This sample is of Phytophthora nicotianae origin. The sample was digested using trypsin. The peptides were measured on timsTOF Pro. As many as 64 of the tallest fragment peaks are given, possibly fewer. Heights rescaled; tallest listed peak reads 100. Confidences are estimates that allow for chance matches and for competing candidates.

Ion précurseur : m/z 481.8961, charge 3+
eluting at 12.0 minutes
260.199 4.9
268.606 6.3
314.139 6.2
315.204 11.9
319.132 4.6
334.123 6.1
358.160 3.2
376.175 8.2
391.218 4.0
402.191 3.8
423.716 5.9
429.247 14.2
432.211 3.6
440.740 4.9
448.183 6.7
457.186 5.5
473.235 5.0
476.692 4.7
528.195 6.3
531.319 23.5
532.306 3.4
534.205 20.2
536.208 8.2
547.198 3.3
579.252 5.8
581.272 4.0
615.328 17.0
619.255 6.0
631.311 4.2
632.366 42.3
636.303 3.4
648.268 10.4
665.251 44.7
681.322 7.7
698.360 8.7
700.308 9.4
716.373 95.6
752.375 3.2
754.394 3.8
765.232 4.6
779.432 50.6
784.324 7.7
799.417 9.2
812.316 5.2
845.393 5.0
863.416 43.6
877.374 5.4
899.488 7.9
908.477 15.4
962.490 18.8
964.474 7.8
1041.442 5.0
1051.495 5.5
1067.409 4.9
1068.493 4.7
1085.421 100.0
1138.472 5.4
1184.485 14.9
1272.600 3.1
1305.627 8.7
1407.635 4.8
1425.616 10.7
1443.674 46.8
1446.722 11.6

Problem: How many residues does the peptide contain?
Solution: 12 residues long.

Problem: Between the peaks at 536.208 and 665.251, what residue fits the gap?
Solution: A residue mass of 129.043, that of glutamate (E), matches the observed gap of 129.043.

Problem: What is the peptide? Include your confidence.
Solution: HTHC(cam)EFTGDVLK
Probability correct: 99%

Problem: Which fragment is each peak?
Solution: 260.199 [y2]; 531.319 [y5]; 632.366 [y6]; 779.432 [y7]; 908.477 [y8]; 1068.493 [y9]; 376.175 [b3]; 536.208 [b4]; 268.606 [b4++]; 665.251 [b5]; 812.316 [b6]; 457.186 [b7++]; 1085.421 [b9]; 1184.485 [b10]; 615.328 [y6-NH3]; 1051.495 [y9-NH3]; 358.160 [b3-H2O]; 448.183 [b7-H2O++]; 476.692 [b8-H2O++]; 1067.409 [b9-H2O]; 534.205 [b9-H2O++]; 784.324 [a6]; 1443.674 [prec]

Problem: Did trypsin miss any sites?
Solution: No missed cleavages.

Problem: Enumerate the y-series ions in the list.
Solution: y2, y5, y6, y7, y8 and y9.